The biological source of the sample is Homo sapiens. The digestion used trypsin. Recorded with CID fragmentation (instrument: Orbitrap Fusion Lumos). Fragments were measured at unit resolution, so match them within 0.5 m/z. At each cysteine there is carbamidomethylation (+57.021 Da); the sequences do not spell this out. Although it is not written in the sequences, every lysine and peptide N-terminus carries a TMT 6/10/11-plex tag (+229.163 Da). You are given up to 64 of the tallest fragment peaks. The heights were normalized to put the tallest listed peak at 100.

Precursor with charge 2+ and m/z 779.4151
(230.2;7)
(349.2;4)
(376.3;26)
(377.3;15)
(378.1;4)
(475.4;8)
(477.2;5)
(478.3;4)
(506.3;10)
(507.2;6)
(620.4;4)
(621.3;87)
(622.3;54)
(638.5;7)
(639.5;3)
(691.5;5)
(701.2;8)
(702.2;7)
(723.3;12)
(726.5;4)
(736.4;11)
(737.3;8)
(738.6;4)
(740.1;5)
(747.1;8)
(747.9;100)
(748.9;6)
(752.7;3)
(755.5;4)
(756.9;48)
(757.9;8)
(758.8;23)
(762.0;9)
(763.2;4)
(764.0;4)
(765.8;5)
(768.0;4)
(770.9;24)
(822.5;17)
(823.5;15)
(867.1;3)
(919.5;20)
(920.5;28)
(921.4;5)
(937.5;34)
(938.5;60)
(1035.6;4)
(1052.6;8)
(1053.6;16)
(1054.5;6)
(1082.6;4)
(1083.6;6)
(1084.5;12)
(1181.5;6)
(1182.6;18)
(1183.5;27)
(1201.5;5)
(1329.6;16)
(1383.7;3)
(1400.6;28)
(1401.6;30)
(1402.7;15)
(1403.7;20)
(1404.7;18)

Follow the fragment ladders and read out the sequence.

At charge 2+, a precursor m/z of 779.4151 gives a neutral mass of 1556.816 Da.

The y ladder begins at 19.018 (water plus a proton) and is read from the C-terminus:
y1 376.3: +357.3 = K(+229.16)
y2 475.4: +99.1 = V
y3 638.5: +163.1 = Y
y5 822.5: +184.0 = maybe A + L/I, or P + S; order not shown
y6 937.5: +115.0 = a mass that would fit D
y7 1052.6: +115.1 = D
y8 1181.5: +128.9 = E
Spacing between the final y ion and MH+: 376.3 = F with the terminal +229.16

b series from the N-terminal end, starting value H+ (1.007):
b1 377.3: +376.3 = F with the terminal +229.16
b2 506.3: +129.0 = E
b3 621.3: +115.0 = D
b4 736.4: +115.1 = a mass that would fit D
b6 920.5: +184.1 = maybe A + L/I, or P + S; order not shown
b7 1083.6: +163.1 = Y
b8 1182.6: +99.0 = V
Subtract the last b ion from the whole peptide (MH+, less water): 357.2 = K(+229.16)

That gives FED{115.1}{184.1}YVK; these steps do not settle the rest.

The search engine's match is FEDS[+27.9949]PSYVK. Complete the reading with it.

S[+27.9949] weighs 115.027, for the gap of 115.1.
PS weighs 184.085, for the gap of 184.1.
The whole peptide comes to 1556.813 Da, against 1556.816 measured.

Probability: 90%
Ion assignments:
- 376.3: y1
- 475.4: y2
- 638.5: y3
- 822.5: y5
- 937.5: y6
- 1052.6: y7
- 1181.5: y8
- 377.3: b1
- 506.3: b2
- 621.3: b3
- 736.4: b4
- 920.5: b6
- 1083.6: b7
- 1182.6: b8
- 620.4: y3-H2O
- 919.5: y6-H2O
- 1035.6: y7-NH3
- 349.2: a1
- 378.1: b1 isotope
- 639.5: y3 isotope
- 921.4: b6 isotope